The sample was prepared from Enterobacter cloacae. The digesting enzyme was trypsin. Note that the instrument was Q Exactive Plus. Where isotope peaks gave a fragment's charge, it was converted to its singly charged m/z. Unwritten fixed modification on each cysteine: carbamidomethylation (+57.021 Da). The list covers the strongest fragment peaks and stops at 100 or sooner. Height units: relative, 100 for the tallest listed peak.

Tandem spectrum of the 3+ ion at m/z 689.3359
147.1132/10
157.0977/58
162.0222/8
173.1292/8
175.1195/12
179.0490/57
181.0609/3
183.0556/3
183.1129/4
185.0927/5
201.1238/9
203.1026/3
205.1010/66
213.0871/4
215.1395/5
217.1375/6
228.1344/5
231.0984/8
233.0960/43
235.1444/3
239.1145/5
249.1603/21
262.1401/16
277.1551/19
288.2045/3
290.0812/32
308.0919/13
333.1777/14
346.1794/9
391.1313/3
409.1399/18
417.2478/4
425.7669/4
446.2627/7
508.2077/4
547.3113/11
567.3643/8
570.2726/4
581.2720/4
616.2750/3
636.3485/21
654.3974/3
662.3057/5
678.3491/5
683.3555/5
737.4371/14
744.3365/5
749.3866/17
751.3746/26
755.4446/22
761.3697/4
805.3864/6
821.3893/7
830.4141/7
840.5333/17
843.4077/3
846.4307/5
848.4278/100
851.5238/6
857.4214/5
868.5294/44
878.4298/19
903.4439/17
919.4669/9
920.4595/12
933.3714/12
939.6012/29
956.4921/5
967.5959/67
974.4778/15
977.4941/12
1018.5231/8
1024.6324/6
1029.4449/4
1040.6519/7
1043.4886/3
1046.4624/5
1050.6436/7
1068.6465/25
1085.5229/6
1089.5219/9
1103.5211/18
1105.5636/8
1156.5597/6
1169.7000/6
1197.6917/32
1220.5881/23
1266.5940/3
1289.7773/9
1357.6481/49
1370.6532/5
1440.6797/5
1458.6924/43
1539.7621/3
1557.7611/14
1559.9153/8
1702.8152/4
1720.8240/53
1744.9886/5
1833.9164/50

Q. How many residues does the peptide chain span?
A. 18 residues.

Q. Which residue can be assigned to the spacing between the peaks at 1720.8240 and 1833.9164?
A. The residue mass of leucine or isoleucine (L/I) is 113.0841, which matches the gap of 113.0924.

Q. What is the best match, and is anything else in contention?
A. TMIYVTHDQVEAMTLADK
Posterior probability: 0.99

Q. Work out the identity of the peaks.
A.
147.11,y(1)
205.10,a(2)
233.10,b(2)
262.14,y(2)
333.18,y(3)
346.18,b(3)
446.26,y(4)
547.31,y(5)
678.35,y(6)
749.39,y(7)
846.43,b(7)
878.43,y(8)
974.48,y(17)-NH3++
977.49,y(9)
1105.56,y(10)
1220.59,y(11)
1357.65,y(12)
1370.65,b(12)-H2O
1440.68,y(13)-H2O
1458.69,y(13)
1539.76,y(14)-H2O
1557.76,y(14)
1702.82,y(15)-H2O
1720.82,y(15)
1833.92,y(16)

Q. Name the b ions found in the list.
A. b2, b3 and b7.

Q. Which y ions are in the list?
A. y1, y2, y3, y4, y5, y6, y7, y8, y9, y10, y11, y12, y13, y14, y15 and y16.

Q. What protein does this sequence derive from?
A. Maltose/maltodextrin import ATP-binding protein MalK (malK, A0ABD0BT51), residues 186 to 203; it is shared, with other genes numbering 3.

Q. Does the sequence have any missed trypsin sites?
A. The peptide contains none.